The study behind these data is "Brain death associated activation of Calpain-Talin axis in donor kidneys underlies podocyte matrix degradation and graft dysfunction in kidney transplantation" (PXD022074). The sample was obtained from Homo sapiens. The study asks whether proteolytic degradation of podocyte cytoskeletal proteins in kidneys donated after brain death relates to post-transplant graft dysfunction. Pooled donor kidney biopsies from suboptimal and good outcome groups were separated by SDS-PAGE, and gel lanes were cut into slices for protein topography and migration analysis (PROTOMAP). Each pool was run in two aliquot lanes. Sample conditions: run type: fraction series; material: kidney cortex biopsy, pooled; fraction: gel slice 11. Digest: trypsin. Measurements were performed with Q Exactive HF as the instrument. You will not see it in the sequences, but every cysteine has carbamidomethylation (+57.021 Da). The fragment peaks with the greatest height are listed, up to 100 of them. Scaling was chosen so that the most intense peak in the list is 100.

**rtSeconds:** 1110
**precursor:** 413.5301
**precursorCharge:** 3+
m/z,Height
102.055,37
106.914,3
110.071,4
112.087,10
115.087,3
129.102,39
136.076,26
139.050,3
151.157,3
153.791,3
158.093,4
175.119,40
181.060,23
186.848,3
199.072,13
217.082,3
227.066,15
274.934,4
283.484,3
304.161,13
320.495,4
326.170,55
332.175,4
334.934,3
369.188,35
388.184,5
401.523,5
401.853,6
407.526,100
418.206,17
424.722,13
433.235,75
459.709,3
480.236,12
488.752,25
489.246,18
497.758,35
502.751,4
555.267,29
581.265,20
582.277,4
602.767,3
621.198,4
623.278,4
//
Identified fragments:
175.119  y1 +R
304.161  y2 +E
418.206  y3 +N
581.265  y4 +Y
369.188  y5^2+ +R
433.235  y6^2+ +K
497.758  y7^2+ +E
332.175  y7^3+
555.267  y8^2+ +D
158.093  y1-NH3
424.722  y6-NH3^2+
488.752  y7-H2O^2+
489.246  y7-NH3^2+
227.066  b2-H2O
102.055  a1
217.082  a2
407.526  precursor-H2O^3+
112.087  imm(R-NH3)
136.076  imm(Y)
Top candidate: EDEKRYNER
Posterior probability: 0.99
Other possibilities: none close
Mods: none | Monoisotopic mass: 1237.5687 Da | Mass error: -0.2 ppm | Explained intensity: 71% | Bond coverage: 8 of 8 | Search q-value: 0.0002 | Protein: Apoptosis-inducing factor 1, mitochondrial (AIFM1, O95831) | Location: 90-98 | Protein's organism: Homo sapiens | Observed mass: 1237.568 Da | Stretches of unproven order: none